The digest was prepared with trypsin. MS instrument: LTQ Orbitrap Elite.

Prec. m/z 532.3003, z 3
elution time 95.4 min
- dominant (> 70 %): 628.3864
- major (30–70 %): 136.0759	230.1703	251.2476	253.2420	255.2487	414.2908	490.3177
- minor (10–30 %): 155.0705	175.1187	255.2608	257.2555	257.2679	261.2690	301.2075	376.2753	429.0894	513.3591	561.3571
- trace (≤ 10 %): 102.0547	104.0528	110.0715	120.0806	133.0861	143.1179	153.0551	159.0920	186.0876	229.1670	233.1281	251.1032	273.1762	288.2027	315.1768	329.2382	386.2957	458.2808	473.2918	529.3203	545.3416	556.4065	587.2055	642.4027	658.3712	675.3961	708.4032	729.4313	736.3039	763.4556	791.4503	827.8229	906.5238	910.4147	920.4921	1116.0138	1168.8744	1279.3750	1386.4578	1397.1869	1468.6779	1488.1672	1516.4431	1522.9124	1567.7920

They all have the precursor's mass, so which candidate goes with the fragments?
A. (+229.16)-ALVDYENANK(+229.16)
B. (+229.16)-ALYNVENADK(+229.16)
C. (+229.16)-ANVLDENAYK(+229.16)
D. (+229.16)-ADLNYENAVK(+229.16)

A. Totals of matched b and y ions: 10 for A, 3 for B, 2 for C and 3 for D.

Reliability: 99%
Peak assignments:
m/z 102.0547: imm E
m/z 136.0759: imm Y
m/z 186.0876: internal NA
m/z 230.1703: tag ion
m/z 301.2075: b1
m/z 376.2753: y1
m/z 386.2957: a2
m/z 414.2908: b2
m/z 473.2918: y2-NH3
m/z 490.3177: y2
m/z 513.3591: b3
m/z 561.3571: y3
m/z 628.3864: b4
m/z 658.3712: y4-NH3
m/z 675.3961: y4
m/z 763.4556: a5
m/z 791.4503: b5
m/z 920.4921: b6